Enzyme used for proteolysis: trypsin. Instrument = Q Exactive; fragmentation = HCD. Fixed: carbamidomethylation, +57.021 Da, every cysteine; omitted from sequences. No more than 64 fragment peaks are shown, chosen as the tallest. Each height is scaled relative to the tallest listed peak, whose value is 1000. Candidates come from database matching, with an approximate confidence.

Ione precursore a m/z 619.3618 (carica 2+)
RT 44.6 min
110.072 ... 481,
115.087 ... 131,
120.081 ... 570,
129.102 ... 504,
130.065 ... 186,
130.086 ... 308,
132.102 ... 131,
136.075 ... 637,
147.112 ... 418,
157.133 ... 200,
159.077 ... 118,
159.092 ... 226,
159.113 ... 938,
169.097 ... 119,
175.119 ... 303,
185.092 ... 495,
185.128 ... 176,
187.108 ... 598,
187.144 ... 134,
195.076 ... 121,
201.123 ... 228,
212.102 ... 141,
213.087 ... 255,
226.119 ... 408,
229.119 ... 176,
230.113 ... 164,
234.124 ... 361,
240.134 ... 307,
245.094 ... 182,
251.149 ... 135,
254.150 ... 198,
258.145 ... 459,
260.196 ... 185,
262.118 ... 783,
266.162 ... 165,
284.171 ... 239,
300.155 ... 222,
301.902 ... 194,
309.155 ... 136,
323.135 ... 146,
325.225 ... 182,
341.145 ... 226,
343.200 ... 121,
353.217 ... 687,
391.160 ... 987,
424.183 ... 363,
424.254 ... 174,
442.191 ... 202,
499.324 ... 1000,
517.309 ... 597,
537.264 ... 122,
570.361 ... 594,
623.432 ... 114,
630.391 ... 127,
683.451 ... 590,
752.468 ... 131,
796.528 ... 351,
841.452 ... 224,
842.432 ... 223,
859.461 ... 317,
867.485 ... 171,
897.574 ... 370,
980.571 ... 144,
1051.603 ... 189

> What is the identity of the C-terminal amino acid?
K (lysine).

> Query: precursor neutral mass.
The m/z less the proton mass (1.00728), all multiplied by 2, is 1236.709 Da.

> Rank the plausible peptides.
DPQTLLAPAALK - 0.99

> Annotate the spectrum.
y1+	147.112
y2+	260.196
y5+	499.324
y6+	570.361
y7+	683.451
y8+	796.528
y9+	897.574
b2+	213.087
b3+	341.145
b4+	442.191
y1-H2O+	129.102
y1-NH3+	130.086
b2-H2O+	195.076
b3-H2O+	323.135
b4-H2O+	424.183
b5-H2O+	537.264
a2+	185.092
internal-APA	240.134
internal-LAPA	353.217

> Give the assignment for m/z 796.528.
For m/z 796.528, the assignment is y8+: the last 8 residues (LLAPAALK), charge 1+.